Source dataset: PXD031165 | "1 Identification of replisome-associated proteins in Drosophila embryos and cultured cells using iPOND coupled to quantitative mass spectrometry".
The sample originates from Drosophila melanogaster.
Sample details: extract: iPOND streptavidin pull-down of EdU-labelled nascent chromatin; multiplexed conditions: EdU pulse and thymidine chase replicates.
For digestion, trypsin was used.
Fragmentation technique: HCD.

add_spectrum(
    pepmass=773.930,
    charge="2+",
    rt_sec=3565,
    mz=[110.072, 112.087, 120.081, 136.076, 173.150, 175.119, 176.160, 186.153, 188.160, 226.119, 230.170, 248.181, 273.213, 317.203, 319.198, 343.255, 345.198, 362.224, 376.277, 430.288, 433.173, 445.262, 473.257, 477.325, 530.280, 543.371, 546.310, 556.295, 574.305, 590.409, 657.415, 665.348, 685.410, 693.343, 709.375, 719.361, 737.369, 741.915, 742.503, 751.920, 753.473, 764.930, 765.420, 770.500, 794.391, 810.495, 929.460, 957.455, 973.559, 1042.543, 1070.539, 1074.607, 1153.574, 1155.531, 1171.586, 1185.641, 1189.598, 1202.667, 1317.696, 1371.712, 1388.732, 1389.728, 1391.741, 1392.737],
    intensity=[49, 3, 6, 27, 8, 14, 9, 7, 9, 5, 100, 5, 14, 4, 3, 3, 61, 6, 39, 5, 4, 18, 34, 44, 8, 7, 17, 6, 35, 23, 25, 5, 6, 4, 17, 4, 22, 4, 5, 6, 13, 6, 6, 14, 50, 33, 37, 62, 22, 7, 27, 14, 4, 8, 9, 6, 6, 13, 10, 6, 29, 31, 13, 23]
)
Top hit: (+229.16)-DQTYGYITK(+229.16)
Match confidence: almost certain, 99%
Formula: C65[13C]8H113N13[15N]2O21; Explained intensity: 68%; Bond coverage: 8 of 8; Source protein: Large ribosomal subunit protein uL23m (mRpL23, Q9W021); Organism: Drosophila melanogaster; Residues whose order the peaks leave open: none
Interpreted peaks:
230.170 → cleaved tag
957.455 → b6
345.198 → b1
794.391 → b5
477.325 → y2
376.277 → y1
929.460 → a6
574.305 → b3
473.257 → b2
810.495 → y5
136.076 → immonium Y
1070.539 → b7
590.409 → y3
973.559 → y6
737.369 → b4
445.262 → a2
546.310 → a3
709.375 → a4
1074.607 → y7
1202.667 → y8
753.473 → y4
1171.586 → b8
1042.543 → a7
556.295 → b3-H2O
764.930 → prec-H2O^2
765.420 → prec-NH3^2
1185.641 → y8-NH3
719.361 → b4-H2O
317.203 → a1
1153.574 → b8-H2O